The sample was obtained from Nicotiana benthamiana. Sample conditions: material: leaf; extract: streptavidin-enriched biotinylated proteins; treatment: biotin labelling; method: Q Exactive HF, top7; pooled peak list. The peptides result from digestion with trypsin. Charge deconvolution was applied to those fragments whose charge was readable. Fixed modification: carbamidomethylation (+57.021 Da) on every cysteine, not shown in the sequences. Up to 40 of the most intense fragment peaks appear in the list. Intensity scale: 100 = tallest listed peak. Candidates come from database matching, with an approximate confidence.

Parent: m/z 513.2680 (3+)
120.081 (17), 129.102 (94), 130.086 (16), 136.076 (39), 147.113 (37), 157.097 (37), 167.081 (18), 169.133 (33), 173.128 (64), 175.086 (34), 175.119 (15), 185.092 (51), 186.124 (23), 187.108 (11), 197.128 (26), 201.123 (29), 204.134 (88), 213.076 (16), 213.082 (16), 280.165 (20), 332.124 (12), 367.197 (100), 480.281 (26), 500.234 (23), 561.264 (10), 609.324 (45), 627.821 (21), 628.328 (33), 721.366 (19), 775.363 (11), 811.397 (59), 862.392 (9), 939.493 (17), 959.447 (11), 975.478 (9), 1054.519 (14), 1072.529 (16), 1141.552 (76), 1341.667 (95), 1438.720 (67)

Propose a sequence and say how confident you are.
VPSLSDKW[Oxidation]EIYGK
How sure: 90%

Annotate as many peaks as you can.
147.113 (y1); 204.134 (y2); 367.197 (y3); 480.281 (y4); 609.324 (y5); 811.397 (y6); 939.493 (y7); 1054.519 (y8); 1141.552 (y9); 627.821 (y10++); 1341.667 (y11); 1438.720 (y12); 197.128 (b2); 129.102 (y1-H2O); 130.086 (y1-NH3); 186.124 (y2-H2O); 187.108 (y2-NH3); 169.133 (a2); 157.097 (internal PS-CO); 167.081 (internal PS-H2O); 173.128 (internal SL-CO); 185.092 (internal PS); 201.123 (internal SL); 332.124 (internal W[Oxidation]E); 500.234 (internal PSLSD); 628.328 (internal PSLSDK); 136.076 (imm(Y))

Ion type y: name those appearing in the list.
y1, y2, y3, y4, y5, y6, y7, y8, y9, y10, y11 and y12.

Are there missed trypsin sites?
No cut occurred after K7, so the count is 1.